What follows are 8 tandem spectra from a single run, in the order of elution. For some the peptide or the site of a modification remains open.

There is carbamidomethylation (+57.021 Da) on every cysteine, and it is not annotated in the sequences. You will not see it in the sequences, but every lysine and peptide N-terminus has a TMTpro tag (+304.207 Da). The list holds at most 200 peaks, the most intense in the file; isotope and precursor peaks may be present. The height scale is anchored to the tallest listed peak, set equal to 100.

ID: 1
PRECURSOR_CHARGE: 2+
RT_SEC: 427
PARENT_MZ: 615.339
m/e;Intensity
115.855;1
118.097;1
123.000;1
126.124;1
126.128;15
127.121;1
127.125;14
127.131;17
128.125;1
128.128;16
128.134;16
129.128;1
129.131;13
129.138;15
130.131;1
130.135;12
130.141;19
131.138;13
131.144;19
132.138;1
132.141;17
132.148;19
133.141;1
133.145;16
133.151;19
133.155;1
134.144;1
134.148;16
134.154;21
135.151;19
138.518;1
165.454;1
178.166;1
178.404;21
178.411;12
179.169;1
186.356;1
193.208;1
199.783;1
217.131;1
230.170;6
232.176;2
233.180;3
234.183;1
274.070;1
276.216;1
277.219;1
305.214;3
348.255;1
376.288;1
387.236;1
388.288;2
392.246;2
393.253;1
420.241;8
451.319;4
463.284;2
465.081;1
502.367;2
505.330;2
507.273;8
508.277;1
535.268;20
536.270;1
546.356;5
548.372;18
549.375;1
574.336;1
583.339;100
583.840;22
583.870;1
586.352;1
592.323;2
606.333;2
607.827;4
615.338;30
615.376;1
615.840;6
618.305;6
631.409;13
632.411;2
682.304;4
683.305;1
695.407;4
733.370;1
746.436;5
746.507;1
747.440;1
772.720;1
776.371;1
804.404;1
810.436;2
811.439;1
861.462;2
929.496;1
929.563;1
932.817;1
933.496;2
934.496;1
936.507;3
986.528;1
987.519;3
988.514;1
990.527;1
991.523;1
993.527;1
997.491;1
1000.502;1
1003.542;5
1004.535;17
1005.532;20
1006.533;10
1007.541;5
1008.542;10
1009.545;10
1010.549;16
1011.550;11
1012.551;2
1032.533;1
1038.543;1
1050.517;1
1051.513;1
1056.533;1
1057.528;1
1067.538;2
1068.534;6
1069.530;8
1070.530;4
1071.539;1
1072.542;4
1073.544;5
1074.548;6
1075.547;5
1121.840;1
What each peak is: no ion series assigned
Best candidate: no peptide assigned
Observed mass: 1228.663 Da

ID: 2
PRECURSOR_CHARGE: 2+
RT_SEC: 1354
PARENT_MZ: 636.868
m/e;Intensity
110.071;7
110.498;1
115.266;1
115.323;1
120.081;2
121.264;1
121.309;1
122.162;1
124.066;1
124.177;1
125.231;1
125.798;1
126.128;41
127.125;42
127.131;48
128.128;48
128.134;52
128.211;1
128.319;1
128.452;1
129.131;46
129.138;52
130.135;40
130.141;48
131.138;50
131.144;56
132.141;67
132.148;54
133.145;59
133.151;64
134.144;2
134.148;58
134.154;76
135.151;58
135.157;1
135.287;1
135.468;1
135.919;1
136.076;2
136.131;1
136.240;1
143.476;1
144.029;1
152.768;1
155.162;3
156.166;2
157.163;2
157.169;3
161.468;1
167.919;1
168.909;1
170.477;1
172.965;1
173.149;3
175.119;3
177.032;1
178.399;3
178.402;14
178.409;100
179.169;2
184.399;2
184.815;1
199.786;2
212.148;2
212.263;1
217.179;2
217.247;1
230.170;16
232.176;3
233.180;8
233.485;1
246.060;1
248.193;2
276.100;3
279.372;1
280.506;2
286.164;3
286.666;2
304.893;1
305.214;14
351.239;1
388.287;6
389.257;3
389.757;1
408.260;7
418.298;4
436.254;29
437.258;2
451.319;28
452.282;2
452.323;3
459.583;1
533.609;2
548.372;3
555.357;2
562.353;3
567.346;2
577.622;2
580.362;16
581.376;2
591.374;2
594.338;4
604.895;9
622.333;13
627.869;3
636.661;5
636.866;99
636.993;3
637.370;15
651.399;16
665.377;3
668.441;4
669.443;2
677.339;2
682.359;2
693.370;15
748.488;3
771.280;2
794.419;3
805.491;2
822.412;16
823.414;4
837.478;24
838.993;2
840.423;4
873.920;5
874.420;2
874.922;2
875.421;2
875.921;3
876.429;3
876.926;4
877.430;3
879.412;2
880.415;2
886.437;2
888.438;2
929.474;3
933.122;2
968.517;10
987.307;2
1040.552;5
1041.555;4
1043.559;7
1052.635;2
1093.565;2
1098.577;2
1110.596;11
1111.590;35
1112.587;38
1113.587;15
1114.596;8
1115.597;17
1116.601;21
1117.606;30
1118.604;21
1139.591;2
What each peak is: no ion series assigned
Best candidate: none found
Observed mass: 1271.721 Da

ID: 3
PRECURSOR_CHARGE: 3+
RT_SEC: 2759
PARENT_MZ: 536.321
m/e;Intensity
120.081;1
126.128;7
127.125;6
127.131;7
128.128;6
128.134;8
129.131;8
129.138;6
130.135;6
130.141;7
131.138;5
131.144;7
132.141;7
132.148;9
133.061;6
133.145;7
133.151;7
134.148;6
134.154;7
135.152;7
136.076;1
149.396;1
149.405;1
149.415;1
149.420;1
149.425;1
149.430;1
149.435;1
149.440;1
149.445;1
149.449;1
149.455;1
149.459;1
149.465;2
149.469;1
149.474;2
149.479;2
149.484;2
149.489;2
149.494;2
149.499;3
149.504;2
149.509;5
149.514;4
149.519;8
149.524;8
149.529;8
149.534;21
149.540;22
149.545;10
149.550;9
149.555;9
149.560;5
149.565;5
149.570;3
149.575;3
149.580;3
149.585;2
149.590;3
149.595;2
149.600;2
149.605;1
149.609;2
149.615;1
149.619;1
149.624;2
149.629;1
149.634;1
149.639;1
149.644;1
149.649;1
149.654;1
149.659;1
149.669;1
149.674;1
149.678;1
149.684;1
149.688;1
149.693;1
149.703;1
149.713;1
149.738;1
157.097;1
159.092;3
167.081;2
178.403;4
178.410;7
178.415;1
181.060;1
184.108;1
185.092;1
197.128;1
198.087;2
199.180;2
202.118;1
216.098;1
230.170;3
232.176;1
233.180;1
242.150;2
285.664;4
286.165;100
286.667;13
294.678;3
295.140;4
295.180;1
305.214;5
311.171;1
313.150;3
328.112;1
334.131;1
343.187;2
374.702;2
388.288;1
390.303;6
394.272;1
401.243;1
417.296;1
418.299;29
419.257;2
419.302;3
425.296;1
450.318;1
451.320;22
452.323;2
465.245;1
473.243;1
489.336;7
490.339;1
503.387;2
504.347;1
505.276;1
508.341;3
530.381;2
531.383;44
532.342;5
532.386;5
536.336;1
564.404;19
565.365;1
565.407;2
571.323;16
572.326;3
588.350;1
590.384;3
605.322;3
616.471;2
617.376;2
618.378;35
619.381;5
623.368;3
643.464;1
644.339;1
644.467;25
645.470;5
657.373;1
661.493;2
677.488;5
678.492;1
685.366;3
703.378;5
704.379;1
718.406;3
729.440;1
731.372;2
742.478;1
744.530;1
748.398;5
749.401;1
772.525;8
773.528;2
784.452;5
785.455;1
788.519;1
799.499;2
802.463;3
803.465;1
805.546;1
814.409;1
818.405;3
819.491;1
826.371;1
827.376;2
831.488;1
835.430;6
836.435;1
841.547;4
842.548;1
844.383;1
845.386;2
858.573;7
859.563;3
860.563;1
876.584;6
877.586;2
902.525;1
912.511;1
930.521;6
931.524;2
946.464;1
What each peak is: no ion series assigned
Best candidate: unidentified
Observed mass: 1605.941 Da

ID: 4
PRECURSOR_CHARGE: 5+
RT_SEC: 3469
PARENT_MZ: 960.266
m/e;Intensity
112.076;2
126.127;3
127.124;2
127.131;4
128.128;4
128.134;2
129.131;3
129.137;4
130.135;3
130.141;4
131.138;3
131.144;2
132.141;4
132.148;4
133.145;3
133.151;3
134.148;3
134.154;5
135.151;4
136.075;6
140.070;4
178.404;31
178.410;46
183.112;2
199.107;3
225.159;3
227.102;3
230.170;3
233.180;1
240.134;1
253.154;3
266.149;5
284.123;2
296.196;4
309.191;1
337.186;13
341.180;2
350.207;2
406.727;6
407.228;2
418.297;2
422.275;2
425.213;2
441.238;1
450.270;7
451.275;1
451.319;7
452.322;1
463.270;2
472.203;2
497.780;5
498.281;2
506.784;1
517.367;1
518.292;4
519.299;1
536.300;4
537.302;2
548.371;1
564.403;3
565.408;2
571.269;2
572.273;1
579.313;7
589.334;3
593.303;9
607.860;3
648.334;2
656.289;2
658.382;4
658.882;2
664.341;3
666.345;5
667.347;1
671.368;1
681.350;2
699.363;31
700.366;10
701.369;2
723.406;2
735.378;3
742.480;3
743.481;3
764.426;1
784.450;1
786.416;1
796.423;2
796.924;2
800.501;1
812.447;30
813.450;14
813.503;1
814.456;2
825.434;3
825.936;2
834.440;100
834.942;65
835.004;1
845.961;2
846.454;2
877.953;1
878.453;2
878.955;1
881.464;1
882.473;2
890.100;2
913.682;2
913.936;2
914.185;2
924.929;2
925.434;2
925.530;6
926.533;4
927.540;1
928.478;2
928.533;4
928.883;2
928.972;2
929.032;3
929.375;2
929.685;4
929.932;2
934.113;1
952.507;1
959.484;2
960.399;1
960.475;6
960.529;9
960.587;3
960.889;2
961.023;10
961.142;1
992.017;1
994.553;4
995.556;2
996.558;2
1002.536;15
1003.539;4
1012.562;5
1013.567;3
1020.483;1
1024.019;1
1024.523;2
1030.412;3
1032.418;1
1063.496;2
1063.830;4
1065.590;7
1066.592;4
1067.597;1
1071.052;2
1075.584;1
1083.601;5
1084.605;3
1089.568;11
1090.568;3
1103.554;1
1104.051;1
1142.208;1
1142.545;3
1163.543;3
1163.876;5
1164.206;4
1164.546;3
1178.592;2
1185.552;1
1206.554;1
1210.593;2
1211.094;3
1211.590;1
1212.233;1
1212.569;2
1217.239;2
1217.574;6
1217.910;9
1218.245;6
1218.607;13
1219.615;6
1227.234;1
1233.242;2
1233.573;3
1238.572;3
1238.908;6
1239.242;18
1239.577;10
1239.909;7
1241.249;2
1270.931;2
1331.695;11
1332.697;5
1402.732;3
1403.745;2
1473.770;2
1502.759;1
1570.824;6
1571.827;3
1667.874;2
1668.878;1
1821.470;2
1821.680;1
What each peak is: no ion series assigned
Best candidate: no reliable match
Observed mass: 4796.294 Da

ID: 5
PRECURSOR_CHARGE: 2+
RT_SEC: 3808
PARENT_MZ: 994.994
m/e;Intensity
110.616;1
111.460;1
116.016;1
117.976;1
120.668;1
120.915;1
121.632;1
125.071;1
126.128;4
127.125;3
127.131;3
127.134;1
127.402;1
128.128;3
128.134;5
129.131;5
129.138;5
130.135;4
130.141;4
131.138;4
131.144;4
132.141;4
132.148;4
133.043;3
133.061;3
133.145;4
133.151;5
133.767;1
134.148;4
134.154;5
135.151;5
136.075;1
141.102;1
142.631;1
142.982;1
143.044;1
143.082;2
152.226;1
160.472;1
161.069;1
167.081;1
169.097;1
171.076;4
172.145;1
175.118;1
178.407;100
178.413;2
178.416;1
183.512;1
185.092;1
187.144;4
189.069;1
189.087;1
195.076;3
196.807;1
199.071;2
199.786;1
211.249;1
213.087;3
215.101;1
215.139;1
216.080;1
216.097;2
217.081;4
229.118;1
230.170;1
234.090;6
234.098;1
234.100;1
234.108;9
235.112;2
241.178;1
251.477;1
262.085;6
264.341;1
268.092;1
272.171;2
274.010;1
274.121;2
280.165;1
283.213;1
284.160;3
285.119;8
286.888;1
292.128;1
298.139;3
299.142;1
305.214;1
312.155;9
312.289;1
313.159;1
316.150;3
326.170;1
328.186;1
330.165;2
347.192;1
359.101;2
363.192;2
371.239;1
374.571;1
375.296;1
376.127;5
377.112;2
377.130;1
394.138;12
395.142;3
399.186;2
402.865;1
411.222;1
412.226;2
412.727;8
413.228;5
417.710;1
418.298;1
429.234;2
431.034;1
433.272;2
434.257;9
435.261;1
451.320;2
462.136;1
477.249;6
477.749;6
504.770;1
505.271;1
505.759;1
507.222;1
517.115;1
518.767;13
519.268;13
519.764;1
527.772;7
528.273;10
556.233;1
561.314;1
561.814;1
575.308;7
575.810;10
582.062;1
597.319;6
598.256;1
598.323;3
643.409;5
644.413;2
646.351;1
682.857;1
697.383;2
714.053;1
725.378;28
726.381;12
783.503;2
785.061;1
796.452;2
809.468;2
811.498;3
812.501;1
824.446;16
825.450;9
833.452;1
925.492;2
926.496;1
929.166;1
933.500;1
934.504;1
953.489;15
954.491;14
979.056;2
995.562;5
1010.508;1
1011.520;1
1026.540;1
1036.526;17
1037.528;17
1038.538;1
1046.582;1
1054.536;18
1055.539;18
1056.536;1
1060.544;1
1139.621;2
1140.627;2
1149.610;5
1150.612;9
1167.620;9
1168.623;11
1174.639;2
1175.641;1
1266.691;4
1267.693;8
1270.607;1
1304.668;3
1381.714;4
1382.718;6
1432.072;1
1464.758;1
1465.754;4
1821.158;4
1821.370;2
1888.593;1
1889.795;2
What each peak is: no ion series assigned
Best candidate: no confident match
Observed mass: 1987.973 Da

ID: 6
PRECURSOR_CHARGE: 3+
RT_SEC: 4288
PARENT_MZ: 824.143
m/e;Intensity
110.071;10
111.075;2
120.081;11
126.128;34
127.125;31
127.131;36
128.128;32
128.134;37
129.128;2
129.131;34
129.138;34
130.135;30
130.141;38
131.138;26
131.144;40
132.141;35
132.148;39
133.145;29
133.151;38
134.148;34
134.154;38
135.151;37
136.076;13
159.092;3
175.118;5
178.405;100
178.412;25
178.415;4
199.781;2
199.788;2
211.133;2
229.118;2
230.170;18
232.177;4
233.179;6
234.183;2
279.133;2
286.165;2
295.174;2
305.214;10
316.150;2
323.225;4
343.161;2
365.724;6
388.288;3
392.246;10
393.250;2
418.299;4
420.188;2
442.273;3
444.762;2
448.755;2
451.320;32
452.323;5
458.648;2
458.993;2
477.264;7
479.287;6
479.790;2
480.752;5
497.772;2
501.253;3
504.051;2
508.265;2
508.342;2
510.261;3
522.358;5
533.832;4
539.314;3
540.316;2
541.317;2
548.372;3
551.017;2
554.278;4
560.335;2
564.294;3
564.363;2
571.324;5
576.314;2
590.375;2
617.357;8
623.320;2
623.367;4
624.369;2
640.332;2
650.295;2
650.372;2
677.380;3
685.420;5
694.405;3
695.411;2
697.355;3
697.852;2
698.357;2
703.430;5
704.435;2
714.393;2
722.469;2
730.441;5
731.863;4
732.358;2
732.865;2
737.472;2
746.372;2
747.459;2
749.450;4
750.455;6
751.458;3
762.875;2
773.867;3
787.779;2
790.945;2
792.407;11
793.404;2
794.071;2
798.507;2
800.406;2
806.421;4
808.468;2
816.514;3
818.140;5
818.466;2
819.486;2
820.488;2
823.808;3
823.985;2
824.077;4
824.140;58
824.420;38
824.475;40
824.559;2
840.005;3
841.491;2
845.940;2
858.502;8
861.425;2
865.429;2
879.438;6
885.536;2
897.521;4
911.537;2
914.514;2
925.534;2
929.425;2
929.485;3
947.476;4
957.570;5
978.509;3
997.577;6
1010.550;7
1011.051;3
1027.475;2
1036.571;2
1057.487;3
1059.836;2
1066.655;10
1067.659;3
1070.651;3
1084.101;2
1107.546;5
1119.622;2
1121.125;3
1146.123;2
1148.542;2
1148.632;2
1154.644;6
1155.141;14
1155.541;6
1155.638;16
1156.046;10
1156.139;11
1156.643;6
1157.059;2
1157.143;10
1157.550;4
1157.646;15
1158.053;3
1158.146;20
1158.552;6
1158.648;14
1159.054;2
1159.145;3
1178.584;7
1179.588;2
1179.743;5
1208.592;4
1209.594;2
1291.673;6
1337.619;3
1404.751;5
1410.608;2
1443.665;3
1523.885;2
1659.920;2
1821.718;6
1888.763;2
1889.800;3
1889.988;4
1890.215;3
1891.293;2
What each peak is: no ion series assigned
Best candidate: unidentified
Observed mass: 2469.407 Da

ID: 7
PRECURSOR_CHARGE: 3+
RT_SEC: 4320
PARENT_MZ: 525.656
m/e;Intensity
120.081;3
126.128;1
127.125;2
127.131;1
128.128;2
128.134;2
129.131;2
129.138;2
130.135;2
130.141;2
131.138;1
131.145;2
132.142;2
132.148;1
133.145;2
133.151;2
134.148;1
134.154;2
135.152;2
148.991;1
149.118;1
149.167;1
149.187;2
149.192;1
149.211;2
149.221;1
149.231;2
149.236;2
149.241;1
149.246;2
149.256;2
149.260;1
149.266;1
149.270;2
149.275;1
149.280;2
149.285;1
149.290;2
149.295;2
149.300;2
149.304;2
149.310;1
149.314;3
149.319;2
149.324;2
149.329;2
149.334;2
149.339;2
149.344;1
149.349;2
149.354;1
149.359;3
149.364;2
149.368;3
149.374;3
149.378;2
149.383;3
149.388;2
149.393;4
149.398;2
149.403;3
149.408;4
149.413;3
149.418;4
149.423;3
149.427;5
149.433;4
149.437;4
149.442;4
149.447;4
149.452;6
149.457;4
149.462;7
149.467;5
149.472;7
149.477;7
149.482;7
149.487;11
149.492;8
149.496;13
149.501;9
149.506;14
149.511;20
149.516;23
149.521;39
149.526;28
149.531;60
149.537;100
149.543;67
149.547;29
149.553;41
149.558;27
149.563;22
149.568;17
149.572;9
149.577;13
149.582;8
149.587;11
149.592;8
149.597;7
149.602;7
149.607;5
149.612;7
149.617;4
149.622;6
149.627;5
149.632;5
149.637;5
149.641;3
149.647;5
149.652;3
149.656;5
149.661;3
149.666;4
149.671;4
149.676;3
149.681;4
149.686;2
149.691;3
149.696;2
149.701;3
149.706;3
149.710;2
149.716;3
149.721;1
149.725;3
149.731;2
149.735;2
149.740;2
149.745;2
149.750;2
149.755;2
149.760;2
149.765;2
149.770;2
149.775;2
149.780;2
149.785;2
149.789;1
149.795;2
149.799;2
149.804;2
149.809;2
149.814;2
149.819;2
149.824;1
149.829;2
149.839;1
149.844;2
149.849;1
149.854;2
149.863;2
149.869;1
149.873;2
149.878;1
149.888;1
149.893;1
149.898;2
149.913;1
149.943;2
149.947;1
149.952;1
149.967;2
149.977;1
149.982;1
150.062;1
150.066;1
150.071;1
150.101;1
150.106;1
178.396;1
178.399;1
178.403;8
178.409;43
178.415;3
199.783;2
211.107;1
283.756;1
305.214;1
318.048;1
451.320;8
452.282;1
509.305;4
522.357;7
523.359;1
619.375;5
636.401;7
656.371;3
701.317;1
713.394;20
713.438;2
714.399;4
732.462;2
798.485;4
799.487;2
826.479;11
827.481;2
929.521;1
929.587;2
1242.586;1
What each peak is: y1 +K at 451.32, y2 +A at 522.36, y3 +N at 636.40, b1 +F at 452.28, b2 +G at 509.31, b3 +F at 656.37, b4 +G at 713.39, b5 +L at 826.48, y3-NH3 at 619.38, y4-NH3 at 732.46, a5 at 798.49, immonium F at 120.08, tag ion at 305.21, reporter ion at 126.13, reporter ion at 127.13, reporter ion at 127.13, reporter ion at 128.13, reporter ion at 128.13, reporter ion at 129.13, reporter ion at 129.14, reporter ion at 130.14, reporter ion at 130.14, reporter ion at 131.14, reporter ion at 131.15, reporter ion at 132.14, reporter ion at 132.15, reporter ion at 133.15, reporter ion at 133.15, reporter ion at 134.15, reporter ion at 134.15, reporter ion at 135.15, y2 M+1 at 523.36, b4 M+1 at 714.40, a5 M+1 at 799.49, b5 M+1 at 827.48
Best candidate: FGFGLLNAK - highly likely, 85%
PTMs: only the fixed ones
Bond coverage: 8 of 8
Source protein: Neuroendocrine convertase 1 (PCSK1, P29120)
Observed mass: 1573.946 Da

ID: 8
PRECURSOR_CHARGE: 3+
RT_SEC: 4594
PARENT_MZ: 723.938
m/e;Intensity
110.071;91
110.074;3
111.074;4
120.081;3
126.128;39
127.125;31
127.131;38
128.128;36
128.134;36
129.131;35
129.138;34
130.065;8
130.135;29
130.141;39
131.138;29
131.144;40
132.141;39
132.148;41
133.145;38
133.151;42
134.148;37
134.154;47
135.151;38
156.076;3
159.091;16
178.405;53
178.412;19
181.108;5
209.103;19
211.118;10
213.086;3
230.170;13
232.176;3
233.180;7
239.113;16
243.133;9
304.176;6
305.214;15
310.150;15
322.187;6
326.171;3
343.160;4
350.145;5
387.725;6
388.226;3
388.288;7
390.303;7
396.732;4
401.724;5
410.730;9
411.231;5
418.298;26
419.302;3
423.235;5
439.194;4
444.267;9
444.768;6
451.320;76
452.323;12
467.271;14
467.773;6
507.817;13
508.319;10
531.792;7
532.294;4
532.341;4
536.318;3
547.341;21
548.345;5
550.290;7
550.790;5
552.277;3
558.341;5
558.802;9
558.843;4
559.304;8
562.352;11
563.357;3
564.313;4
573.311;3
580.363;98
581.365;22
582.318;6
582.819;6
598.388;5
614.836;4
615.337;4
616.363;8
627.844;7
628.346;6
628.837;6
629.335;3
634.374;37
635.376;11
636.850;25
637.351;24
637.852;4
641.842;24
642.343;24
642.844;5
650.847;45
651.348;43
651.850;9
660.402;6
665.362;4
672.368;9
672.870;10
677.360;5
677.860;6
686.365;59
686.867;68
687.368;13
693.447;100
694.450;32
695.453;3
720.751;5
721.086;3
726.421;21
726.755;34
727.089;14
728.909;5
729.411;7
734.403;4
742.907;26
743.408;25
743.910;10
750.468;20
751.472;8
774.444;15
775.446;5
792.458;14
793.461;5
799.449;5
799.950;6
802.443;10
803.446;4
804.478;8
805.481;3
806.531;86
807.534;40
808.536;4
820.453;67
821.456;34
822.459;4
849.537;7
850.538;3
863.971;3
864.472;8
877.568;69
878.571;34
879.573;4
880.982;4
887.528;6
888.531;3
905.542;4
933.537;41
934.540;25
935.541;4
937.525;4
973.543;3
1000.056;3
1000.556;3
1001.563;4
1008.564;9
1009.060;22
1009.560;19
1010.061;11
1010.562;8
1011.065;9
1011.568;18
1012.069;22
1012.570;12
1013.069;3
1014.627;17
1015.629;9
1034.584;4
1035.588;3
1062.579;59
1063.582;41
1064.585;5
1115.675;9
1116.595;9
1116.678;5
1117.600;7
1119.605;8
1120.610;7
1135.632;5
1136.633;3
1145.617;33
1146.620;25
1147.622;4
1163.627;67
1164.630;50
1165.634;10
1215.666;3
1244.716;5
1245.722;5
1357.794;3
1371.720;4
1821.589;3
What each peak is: no ion series assigned
Best candidate: no reliable match
Observed mass: 2168.792 Da

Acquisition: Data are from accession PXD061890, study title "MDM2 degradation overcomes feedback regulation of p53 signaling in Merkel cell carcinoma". The sample was taken from Homo sapiens. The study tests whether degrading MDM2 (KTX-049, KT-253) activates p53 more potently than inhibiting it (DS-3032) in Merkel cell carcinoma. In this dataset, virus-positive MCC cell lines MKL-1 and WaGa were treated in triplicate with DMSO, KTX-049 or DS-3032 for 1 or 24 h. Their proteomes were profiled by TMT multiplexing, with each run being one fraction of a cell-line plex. Protease used: trypsin. Tandem mass spectra were obtained on Orbitrap Fusion Lumos by means of HCD fragmentation.